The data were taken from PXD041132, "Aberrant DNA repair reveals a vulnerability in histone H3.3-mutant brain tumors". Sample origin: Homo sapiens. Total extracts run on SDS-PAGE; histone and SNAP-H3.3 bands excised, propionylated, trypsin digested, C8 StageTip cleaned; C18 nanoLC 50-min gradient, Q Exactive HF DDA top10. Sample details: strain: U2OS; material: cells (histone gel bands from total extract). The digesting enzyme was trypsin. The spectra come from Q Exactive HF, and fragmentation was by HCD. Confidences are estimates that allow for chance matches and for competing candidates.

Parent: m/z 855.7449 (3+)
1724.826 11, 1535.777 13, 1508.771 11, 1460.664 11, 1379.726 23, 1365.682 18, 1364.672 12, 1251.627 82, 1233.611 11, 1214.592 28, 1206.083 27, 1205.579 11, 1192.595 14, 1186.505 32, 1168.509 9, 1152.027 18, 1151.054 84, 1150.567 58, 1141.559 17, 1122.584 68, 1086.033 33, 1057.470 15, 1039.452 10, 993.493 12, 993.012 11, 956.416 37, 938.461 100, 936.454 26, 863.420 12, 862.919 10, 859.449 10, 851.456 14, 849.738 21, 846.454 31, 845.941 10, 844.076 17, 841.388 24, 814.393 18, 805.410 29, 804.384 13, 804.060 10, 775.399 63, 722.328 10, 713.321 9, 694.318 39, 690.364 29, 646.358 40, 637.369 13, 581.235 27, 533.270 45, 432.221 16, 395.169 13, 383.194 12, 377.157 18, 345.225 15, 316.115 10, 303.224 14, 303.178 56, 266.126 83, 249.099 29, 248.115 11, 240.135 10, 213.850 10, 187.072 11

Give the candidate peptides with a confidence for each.
HQEGEIFDTEKEK(prop)YEITEQR
Chance of being right: 90%

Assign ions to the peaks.
int(EG)	187.072
b2-H2O	248.115
b2-NH3	249.099
b2	266.126
y2	303.178
int(EGE)	316.115
b3-H2O	377.157
b3	395.169
y3	432.221
y4	533.270
b5	581.235
y5	646.358
y10^2	690.364
b6	694.318
b12-H2O^2	713.321
b12^2	722.328
y6	775.399
y12^2	805.410
b13^2	814.393
b7	841.388
prec-H2O^3	849.738
y13^2	862.919
y13^2 M+1	863.420
y14^2	936.454
y7	938.461
b8	956.416
y15^2	993.012
b9-H2O	1039.452
b9	1057.470
y17^2	1086.033
y8	1122.584
y18-H2O^2	1141.559
y18^2	1150.567
b10	1186.505
y19-H2O^2	1205.579
y19-NH3^2	1206.083
y19^2	1214.592
y9-H2O	1233.611
y9	1251.627
y10	1379.726
y11	1508.771
y13	1724.826